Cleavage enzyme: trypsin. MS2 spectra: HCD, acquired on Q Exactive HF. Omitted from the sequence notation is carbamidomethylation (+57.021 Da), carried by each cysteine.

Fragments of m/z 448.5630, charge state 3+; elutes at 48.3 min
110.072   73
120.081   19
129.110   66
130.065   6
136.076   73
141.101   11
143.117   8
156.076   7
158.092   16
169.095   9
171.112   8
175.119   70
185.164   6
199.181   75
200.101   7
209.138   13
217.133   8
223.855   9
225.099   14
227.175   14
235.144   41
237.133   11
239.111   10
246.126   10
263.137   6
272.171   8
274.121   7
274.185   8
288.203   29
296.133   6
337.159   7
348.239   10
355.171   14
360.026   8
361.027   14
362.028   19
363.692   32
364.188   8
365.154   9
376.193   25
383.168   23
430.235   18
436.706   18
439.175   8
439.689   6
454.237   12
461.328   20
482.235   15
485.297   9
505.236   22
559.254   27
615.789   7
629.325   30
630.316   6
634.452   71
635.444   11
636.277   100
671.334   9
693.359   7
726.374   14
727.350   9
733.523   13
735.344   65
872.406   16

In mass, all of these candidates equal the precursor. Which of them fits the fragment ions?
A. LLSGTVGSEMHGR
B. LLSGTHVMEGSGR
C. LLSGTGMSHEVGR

Option B, LLSGTHVMEGSGR.

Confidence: 99%
Assigned peaks: y1+ 175.119, y4+ 376.193, y5+ 505.236, y6+ 636.277, y7+ 735.344, y8+ 872.406, y8++ 436.706, y11++ 559.254, b2+ 227.175, y1-NH3+ 158.092, a2+ 199.181, int(GTH) 296.133, int(SGTH) 383.168, immonium H 110.072